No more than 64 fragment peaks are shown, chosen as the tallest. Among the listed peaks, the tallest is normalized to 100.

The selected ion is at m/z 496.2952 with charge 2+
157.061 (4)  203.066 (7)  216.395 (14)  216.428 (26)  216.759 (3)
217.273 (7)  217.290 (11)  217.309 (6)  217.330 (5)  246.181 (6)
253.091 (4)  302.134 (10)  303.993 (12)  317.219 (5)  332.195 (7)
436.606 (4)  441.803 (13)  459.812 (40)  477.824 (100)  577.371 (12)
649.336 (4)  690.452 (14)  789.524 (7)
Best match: SDVLFLAVK
Certainty: very high
Modifications: none; Chemical formula: C47H78N10O13; Monoisotopic mass: 990.5750 Da; Mass error: +0.9 ppm; Explained intensity: 19%; Bond coverage: 5 of 8; Measured neutral mass: 990.576 Da; Order taken from the database: S1-D2, F5-L6, V8-K9
Peak identities: 203.066: b2; 246.181: y2; 302.134: b3; 317.219: y3; 577.371: y5; 690.452: y6; 789.524: y7

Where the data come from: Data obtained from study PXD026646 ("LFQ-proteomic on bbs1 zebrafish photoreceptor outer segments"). Source species: Danio rerio. Sample details: material: photoreceptor outer segments (retina); genotype: bbs1 knockout; time: adult, 5 months; extract: sucrose gradient enriched outer segments. Proteins were proteolysed with trypsin. The peptide ions were fragmented by HCD; the mass spectrometer was Q Exactive HF.